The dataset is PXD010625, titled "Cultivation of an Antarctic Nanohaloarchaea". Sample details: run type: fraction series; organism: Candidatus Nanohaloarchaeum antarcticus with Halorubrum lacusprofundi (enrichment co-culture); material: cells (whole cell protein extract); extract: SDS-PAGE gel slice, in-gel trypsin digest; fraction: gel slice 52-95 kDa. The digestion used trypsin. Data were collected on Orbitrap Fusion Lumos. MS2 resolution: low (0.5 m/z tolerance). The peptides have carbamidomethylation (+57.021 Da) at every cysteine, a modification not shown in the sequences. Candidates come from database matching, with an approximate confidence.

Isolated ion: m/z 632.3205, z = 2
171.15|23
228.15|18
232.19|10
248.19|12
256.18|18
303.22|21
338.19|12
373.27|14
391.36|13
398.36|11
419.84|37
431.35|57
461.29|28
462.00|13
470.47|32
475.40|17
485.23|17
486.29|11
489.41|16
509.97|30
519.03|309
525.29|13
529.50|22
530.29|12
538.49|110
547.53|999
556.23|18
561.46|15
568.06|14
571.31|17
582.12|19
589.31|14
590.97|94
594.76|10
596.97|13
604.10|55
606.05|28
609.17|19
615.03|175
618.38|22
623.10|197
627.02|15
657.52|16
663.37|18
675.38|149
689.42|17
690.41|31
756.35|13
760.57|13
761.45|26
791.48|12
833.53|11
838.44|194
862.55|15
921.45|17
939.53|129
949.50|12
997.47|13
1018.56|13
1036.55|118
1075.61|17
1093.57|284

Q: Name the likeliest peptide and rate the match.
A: GIGPTYEDKAGR
How sure: almost certain
Alternatives: none in contention

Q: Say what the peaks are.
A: 303.22 y3, 431.35 y4, 675.38 y6, 838.44 y7, 419.84 y7++, 939.53 y8, 470.47 y8++, 1036.55 y9, 519.03 y9++, 1093.57 y10, 547.53 y10++, 604.10 y11++, 171.15 b2, 461.29 y8-H2O++, 509.97 y9-H2O++, 538.49 y10-H2O++, 690.41 a7, 623.10 p-H2O++

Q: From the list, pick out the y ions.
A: y3, y4, y6, y7, y8, y9, y10 and y11.

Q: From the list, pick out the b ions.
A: b2.